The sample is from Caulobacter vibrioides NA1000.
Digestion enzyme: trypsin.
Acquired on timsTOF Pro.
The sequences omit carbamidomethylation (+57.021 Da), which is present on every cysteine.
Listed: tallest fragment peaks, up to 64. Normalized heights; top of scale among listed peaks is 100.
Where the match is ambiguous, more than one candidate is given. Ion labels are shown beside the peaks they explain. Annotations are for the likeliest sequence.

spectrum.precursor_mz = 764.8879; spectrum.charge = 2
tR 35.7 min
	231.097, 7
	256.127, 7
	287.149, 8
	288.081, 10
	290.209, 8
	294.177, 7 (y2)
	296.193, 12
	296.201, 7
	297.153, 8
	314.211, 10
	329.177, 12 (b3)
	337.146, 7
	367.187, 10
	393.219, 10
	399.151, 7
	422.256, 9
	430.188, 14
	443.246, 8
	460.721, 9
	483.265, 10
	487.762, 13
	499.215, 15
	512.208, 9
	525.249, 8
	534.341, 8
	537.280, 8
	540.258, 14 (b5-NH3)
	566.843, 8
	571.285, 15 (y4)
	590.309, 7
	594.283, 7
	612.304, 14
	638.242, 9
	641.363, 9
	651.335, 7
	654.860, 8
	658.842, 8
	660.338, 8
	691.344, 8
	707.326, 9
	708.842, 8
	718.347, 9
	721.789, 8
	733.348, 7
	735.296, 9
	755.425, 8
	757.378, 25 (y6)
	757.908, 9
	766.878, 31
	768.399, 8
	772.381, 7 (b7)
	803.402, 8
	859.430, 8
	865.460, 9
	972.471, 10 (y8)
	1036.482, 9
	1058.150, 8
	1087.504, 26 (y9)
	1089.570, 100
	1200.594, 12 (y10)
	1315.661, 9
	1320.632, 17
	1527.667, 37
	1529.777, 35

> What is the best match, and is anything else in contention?
TLNIDSQVSYNFK
Certainty: confident

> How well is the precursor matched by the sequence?
Computed m/z 764.8857, giving +2.8 ppm error.

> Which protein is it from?
TonB-dependent receptor (CCNA_00451, A0A0H3C3S0), residues 956 to 968.